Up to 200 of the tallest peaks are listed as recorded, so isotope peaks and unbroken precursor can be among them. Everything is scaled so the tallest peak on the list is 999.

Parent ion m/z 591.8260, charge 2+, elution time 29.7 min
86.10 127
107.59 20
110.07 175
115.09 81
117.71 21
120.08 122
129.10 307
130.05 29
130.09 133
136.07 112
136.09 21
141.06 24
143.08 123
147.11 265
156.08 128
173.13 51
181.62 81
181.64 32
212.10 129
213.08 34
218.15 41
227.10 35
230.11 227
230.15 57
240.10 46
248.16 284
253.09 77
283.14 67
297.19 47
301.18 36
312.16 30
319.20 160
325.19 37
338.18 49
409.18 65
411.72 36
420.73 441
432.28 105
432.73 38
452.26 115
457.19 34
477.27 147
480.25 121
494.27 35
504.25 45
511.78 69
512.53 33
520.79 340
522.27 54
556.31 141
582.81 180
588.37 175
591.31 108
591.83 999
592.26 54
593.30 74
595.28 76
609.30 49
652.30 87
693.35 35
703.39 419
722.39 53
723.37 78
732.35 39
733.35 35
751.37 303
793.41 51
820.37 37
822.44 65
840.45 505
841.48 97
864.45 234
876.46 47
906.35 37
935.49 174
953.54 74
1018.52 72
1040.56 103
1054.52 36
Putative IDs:
- AASLHDGVLATK | 0.99
Monoisotopic mass: 1181.6404 Da | Intensity explained: 76% | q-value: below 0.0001 | Neutral mass: 1181.637 Da
Fragment matches: 86.10 Imm-L/I, 110.07 Imm-H, 115.09 a2, 129.10 y1-H2O, 130.09 y1-NH3, 143.08 b2, 147.11 y1, 212.10 b3-H2O, 230.11 b3, 230.15 y2-H2O, 248.16 y2, 253.09 internal-HD, 301.18 y3-H2O, 319.20 y3, 325.19 b4-H2O, 338.18 internal-SLH, 411.72 y8-H2O 2+, 420.73 y8 2+, 432.28 y4, 432.73 b9 2+, 452.26 a5, 477.27 y9 2+, 480.25 b5, 511.78 y10-H2O 2+, 520.79 y10 2+, 556.31 y11 2+, 588.37 y6, 591.83 precursor 2+, 595.28 b6, 652.30 b7, 703.39 y7, 723.37 a8, 751.37 b8, 822.44 y8-H2O, 840.45 y8, 864.45 b9, 935.49 b10, 953.54 y9, 1040.56 y10

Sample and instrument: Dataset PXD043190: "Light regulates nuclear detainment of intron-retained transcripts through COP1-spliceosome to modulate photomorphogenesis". The specimen is from Arabidopsis thaliana. Experimental condition: genotype: DCS2 overexpression (YFP tag); treatment: immunoprecipitation bait DCS2 (YFP tag). Proteolytic enzyme: trypsin. Spectra were recorded on Orbitrap Fusion using HCD fragmentation.